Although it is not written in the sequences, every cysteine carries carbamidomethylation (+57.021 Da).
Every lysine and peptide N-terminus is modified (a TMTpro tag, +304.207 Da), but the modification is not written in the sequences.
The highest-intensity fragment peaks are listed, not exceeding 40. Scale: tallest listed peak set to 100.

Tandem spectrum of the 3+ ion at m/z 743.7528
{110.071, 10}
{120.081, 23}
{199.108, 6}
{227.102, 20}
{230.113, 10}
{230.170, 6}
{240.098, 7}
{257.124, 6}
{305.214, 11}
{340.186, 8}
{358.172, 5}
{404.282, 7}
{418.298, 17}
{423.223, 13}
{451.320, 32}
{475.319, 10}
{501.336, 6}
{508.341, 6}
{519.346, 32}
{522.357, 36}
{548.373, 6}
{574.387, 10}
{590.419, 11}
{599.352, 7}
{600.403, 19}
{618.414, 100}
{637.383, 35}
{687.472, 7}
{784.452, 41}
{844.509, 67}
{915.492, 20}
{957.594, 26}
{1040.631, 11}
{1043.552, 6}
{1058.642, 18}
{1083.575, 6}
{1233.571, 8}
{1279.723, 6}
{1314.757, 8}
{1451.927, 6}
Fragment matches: y(1) +K = 451.320, y(2) +A = 522.357, y(3) +D = 637.383, y(4) +F = 784.452, y(5) +M = 915.492, y(6) +Q = 1043.552, b(1) +L = 418.298, b(2) +T = 519.346, b(3) +V = 618.414, b(5) +PE = 844.509, b(6) +L = 957.594, b(7) +T = 1058.642, b(9) +QQ = 1314.757, b(2)-H2O = 501.336, b(3)-H2O = 600.403, b(7)-H2O = 1040.631, a(3) = 590.419, int(PE-CO) = 199.108, int(PE) = 227.102, int(TQ) = 230.113, int(QQ) = 257.124, int(PEL) = 340.186, int(TQQ) = 358.172, imm(F) = 120.081, tag ion = 305.214
Call: LTVPELTQQMFDAK
Match probability: 0.99
Mods: only the fixed ones | Elemental formula: C88[13C]14H167N19[15N]4O29S | Calculated monoisotopic mass: 2228.2372 Da | Share of listed intensity explained: 83% | Bonds covered: 12 of 13 | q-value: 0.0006 | Neutral mass: 2228.237 Da | Specificity: one end was not made by the enzyme | Order not fixed by the main ion series: P4-E5

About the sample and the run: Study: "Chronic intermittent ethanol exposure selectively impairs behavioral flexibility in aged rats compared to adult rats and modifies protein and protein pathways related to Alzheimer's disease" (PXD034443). This sample is of Rattus norvegicus origin. Sample conditions: material: hippocampus; time: aged (70 weeks old at start); tmt mix: ethanol gavage and water gavage rats; fraction: 11. The digest was prepared with trypsin. Instrument: Q Exactive HF.